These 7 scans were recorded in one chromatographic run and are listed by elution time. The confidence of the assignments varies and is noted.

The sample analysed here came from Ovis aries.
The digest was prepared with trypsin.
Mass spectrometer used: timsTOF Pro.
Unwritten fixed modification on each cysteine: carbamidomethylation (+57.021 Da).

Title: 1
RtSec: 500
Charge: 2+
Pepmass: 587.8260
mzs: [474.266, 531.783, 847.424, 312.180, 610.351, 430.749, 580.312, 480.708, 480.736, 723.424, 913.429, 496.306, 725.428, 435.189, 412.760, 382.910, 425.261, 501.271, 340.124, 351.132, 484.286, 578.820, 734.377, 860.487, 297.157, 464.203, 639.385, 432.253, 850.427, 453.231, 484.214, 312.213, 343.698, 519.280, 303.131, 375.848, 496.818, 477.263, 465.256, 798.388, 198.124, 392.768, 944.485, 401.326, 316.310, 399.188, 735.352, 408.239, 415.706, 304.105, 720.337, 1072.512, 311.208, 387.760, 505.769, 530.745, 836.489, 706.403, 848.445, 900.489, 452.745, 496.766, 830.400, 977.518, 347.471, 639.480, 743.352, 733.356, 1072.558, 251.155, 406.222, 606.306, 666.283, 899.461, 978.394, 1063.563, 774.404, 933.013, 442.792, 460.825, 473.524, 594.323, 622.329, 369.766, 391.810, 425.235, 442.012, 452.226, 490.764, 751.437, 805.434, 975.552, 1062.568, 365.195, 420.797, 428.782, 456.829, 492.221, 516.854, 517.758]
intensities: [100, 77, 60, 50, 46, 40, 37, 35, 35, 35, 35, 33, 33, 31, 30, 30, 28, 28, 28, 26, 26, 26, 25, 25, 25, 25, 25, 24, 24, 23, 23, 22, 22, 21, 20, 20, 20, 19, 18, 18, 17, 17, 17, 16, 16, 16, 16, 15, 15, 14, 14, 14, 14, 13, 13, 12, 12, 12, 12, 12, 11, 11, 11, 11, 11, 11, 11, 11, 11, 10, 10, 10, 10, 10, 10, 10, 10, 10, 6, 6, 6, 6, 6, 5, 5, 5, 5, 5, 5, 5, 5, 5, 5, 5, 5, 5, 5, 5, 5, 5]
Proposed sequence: LNSHINALHR [99%]
Formula: C50H83N19O14
Identified fragments: 297.157 (b3-H2O), 312.180 (y2), 365.195 (int HIN), 408.239 (y3-NH3), 425.261 (y3), 430.749 (y7 2+), 452.226 (b4), 465.256 (y8-H2O 2+), 474.266 (y8 2+), 496.306 (y4), 578.820 (parent-H2O 2+), 610.351 (y5), 706.403 (y6-NH3), 723.424 (y6), 733.356 (b7-NH3), 860.487 (y7)

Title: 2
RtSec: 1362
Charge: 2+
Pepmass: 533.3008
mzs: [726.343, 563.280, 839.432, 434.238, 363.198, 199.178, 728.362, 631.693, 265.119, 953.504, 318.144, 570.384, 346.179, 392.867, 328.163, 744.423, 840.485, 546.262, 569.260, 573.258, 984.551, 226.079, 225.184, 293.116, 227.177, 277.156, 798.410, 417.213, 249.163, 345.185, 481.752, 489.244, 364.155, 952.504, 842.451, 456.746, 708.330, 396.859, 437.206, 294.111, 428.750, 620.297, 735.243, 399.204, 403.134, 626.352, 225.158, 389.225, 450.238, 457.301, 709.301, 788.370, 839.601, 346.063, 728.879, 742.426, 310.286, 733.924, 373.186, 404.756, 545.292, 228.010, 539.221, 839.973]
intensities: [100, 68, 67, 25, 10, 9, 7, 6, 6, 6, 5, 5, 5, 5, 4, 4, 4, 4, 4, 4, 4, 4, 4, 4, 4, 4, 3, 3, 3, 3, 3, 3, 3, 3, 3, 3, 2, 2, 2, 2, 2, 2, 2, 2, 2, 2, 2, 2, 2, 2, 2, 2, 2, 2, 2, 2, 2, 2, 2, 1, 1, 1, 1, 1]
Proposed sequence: LILHPESEK [70%]
Identified fragments: 199.178 (a2), 227.177 (b2), 708.330 (y6-H2O), 709.301 (y6-NH3), 726.343 (y6), 839.432 (y7), 952.504 (y8)

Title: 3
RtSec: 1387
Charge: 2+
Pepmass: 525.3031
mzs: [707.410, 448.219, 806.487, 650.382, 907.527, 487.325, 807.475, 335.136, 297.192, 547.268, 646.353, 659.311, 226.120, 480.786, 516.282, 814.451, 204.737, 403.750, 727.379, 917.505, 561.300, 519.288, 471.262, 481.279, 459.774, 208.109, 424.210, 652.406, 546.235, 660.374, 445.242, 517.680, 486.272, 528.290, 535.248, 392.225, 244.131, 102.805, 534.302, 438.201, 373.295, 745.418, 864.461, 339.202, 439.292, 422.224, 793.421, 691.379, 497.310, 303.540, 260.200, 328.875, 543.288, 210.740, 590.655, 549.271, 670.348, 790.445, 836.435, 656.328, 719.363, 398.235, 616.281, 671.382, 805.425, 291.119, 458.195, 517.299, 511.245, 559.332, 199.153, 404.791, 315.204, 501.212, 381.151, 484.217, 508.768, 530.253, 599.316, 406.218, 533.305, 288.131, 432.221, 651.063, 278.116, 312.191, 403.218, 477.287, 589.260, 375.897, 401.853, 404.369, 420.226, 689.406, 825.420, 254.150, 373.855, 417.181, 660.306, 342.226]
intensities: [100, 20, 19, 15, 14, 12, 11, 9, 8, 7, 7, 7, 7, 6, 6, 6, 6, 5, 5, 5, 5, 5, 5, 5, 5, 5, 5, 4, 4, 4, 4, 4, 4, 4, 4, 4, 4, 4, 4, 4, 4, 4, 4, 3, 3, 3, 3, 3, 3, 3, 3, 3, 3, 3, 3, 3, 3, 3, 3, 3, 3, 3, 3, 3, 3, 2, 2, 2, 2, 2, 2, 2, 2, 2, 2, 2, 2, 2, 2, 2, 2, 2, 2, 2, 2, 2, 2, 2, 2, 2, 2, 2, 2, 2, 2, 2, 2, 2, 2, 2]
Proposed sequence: AATVGYNILK [99%]
Formula: C48H80N12O14
Identified fragments: 226.120 (b3-H2O), 244.131 (b3), 260.200 (y2), 335.136 (int GYN), 448.219 (int GYNI), 480.786 (y9-H2O 2+), 481.279 (y9-NH3 2+), 487.325 (y4), 650.382 (y5), 659.311 (b7-H2O), 660.306 (b7-NH3), 707.410 (y6), 806.487 (y7), 907.527 (y8)

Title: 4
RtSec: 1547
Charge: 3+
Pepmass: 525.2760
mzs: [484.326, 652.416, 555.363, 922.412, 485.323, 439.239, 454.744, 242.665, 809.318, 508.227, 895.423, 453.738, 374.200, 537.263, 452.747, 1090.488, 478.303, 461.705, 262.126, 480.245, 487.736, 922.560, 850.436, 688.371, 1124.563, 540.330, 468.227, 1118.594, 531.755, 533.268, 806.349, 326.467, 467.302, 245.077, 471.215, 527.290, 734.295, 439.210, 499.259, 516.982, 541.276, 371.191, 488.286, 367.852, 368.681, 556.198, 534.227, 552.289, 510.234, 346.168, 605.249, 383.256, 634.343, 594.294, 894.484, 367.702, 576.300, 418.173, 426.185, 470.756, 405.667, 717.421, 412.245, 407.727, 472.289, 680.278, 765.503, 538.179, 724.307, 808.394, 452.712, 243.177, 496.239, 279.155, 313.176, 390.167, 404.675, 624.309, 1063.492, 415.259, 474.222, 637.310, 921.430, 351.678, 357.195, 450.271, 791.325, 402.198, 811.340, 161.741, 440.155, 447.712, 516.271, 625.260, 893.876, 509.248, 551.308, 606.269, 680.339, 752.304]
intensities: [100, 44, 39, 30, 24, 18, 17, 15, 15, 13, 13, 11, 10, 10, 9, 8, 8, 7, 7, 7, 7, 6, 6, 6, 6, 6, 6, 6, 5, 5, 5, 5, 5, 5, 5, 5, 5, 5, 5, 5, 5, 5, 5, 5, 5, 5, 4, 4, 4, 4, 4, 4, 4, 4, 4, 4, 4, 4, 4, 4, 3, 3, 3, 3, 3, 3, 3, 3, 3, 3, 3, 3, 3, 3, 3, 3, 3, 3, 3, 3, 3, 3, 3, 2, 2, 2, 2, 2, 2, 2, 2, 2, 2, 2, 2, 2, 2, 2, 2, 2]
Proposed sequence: no confident match

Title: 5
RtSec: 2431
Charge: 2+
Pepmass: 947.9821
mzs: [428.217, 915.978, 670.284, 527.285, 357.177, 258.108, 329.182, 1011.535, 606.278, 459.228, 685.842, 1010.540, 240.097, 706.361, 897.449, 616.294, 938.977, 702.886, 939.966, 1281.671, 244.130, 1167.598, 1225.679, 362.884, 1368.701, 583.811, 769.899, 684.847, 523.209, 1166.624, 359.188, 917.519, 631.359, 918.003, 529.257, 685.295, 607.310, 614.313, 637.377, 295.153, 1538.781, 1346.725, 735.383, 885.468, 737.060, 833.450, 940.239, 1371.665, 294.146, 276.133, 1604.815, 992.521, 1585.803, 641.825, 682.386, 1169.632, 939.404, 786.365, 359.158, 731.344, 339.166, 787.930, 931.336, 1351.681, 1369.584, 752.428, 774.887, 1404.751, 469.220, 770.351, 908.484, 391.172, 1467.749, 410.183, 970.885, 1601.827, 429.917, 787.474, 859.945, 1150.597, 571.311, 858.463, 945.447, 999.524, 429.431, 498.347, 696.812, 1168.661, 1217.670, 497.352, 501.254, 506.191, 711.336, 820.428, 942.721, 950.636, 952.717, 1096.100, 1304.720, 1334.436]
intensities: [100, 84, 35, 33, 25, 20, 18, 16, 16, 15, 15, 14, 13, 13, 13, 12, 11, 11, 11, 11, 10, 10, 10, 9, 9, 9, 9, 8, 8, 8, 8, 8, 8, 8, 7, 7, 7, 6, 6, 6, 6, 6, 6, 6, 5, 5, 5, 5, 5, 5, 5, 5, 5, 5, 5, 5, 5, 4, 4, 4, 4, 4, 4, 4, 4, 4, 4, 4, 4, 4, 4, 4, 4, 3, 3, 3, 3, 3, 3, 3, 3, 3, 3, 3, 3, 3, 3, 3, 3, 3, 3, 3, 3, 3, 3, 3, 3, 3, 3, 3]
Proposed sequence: [Acetyl]-ASGVAVSDGVIKVFNDM[Oxidation]K [99%]
Formula: C82H135N21O28S
Identified fragments: 240.097 (b3-H2O), 244.130 (int SGV), 258.108 (b3), 294.146 (y2), 329.182 (a4), 339.166 (b4-H2O), 357.177 (b4), 359.158 (int VSDG), 391.172 (y3-H2O), 428.217 (b5), 506.191 (y4-NH3), 523.209 (y4), 527.285 (b6), 583.811 (y10 2+), 614.313 (b7), 670.284 (y5), 684.847 (y12 2+), 711.336 (b8-H2O), 735.383 (b15-NH3 2+), 769.899 (y14 2+), 786.365 (b9), 833.450 (y7-CH4SO), 897.449 (y7), 915.978 (parent-CH4SO 2+), 938.977 (parent-H2O 2+), 992.521 (y8-H2O), 1010.540 (y8), 1011.535 (y8 isotope), 1166.624 (y10), 1225.679 (b13), 1281.671 (y11), 1351.681 (y12-NH3), 1368.701 (y12), 1467.749 (y13), 1538.781 (y14), 1601.827 (b16)

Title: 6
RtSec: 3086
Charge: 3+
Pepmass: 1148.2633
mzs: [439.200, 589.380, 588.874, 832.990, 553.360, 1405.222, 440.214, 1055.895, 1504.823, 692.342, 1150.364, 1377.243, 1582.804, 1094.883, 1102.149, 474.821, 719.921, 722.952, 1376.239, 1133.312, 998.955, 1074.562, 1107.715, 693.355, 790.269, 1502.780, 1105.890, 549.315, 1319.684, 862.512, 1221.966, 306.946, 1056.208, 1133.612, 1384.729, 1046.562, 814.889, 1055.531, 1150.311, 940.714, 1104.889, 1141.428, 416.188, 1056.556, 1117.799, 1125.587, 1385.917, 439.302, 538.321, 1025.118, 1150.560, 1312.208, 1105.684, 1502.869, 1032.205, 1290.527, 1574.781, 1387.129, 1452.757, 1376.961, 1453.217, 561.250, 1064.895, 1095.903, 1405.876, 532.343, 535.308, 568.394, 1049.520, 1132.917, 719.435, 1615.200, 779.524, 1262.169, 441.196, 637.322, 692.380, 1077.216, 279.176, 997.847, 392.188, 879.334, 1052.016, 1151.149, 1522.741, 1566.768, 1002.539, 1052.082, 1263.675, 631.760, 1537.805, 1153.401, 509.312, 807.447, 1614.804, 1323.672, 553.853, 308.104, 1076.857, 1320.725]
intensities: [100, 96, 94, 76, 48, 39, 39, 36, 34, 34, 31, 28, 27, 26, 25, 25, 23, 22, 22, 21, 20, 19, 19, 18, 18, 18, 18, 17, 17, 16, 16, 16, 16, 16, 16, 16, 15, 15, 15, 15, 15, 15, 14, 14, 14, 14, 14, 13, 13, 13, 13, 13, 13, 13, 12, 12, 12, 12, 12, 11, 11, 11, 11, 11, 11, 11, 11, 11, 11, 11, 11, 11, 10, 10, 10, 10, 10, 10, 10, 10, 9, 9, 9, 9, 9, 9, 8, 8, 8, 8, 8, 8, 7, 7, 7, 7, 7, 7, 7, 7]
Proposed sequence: KAVRLPIVDIAPYDIGGPDQEFGADIGPVCFL [90%]
Formula: C158H244N38O46S
Identified fragments: 279.176 (y2), 439.200 (y3), 439.302 (b8 2+), 538.321 (int PIVDI), 553.360 (b10 2+), 568.394 (b5), 588.874 (b11 2+), 589.380 (b11 2+ isotope), 692.342 (y6), 832.990 (b15 2+), 1262.169 (b24 2+), 1319.684 (b25 2+), 1376.239 (b26 2+), 1502.780 (b29 2+), 1582.804 (b30 2+)

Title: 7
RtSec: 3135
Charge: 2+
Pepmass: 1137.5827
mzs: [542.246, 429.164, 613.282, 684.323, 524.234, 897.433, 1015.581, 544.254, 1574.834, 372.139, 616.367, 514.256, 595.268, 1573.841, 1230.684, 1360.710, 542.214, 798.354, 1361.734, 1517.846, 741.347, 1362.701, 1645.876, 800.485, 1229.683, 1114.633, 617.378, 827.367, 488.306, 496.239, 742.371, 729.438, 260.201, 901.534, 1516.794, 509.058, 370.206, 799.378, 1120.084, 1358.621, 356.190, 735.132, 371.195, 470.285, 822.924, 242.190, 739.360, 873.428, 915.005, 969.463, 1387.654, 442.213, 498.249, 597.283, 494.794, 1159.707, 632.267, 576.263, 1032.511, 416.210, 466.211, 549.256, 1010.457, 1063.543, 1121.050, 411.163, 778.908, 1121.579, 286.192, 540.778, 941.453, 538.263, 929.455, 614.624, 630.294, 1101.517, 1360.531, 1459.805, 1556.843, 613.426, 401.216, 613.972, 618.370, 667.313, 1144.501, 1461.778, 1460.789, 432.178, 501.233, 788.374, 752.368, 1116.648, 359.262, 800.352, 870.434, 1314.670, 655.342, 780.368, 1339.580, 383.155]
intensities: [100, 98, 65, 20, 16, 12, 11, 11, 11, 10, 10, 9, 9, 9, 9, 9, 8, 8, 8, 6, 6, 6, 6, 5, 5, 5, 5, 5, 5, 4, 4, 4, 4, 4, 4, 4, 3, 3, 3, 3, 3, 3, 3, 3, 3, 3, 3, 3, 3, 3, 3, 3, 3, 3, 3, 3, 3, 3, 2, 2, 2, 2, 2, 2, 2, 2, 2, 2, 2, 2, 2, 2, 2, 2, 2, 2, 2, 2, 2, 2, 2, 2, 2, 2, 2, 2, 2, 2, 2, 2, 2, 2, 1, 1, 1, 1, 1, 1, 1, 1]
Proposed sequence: unidentified